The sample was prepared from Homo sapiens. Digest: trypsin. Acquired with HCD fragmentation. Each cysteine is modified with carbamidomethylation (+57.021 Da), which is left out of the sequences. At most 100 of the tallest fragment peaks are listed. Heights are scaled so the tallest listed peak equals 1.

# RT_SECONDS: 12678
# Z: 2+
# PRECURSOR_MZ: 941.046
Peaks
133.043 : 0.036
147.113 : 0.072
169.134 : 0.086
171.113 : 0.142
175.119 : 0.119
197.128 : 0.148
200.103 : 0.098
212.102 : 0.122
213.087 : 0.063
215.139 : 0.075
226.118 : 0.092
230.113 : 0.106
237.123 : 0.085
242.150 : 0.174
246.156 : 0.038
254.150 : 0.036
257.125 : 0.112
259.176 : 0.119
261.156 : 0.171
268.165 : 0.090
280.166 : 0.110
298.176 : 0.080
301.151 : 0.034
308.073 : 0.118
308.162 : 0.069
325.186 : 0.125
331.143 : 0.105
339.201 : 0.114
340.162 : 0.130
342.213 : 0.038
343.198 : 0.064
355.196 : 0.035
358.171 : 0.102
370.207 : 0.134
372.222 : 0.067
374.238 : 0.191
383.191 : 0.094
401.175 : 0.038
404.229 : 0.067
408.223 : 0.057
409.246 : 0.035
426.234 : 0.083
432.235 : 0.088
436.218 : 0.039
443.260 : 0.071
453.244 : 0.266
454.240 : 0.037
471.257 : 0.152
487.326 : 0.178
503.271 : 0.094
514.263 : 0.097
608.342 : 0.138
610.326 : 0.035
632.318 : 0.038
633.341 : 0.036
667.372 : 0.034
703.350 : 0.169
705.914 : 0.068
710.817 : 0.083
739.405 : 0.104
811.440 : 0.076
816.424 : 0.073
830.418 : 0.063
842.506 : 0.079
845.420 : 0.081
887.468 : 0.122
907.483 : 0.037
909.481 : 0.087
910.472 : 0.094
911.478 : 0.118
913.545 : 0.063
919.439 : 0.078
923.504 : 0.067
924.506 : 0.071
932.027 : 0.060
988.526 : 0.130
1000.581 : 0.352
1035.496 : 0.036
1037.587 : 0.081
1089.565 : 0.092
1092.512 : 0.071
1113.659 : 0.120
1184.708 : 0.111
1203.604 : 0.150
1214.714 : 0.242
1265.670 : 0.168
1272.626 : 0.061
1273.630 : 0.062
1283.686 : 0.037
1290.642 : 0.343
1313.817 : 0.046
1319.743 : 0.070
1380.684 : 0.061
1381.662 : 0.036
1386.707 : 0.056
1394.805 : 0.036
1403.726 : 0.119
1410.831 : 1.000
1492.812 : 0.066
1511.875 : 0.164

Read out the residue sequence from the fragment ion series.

Precursor record: m/z 941.046 | charge 2+ | neutral mass 1880.077 Da.

y fragments, read from the C-terminus, starting with one water and one proton (19.018):
y1 147.113: +128.095 = K
y2 261.156: +114.043 = N
y3 374.238: +113.082 = L/I
y4 487.326: +113.088 = L/I
y 842.506: +355.180 = an unresolved gap
y 913.545: +71.039 = A
y 1000.581: +87.036 = S
y 1113.659: +113.078 = L/I
y 1214.714: +101.055 = T
y 1410.831: +196.117 = a gap consistent with P + V
y 1511.875: +101.044 = T
Final y -> MH+: 369.21 = an unresolved gap

b ladder, starting at 1.007 for a proton, read from the N-terminus:
b2 171.113: +170.106 = a gap consistent with A + V, or G + L/I
b3 242.150: +71.037 = A
b4 370.207: +128.057 = Q
b5 471.257: +101.050 = T
b7 667.372: +196.115 = a gap consistent with P + V

From these steps alone: <gap 170.106>AQT<gap 196.115>TLSA<gap 355.180>LLNK. Mass does not tell L from I, so L stands for either.

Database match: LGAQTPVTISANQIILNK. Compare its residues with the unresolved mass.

170.106 = LG (calculated 170.106)
196.115 = PV (calculated 196.121)
355.180 = NQI (calculated 355.186)
Whole peptide: calculated 1880.073 Da, measured 1880.077.

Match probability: 99%
Peak assignments: 147.113 (y1+); 261.156 (y2+); 374.238 (y3+); 487.326 (y4+); 842.506 (y7+); 913.545 (y8+); 1000.581 (y9+); 1113.659 (y10+); 1214.714 (y11+); 1410.831 (y13+); 705.914 (y13++); 1511.875 (y14+); 171.113 (b2+); 242.150 (b3+); 370.207 (b4+); 471.257 (b5+); 667.372 (b7+); 453.244 (b5-H2O+); 342.213 (a4+); 443.260 (a5+); 932.027 (p-H2O++); 257.125 (int GAQ); 280.166 (int TPV-H2O); 298.176 (int TPV); 301.151 (int AQT); 358.171 (int GAQT); 401.175 (int SANQ); 426.234 (int QTPV)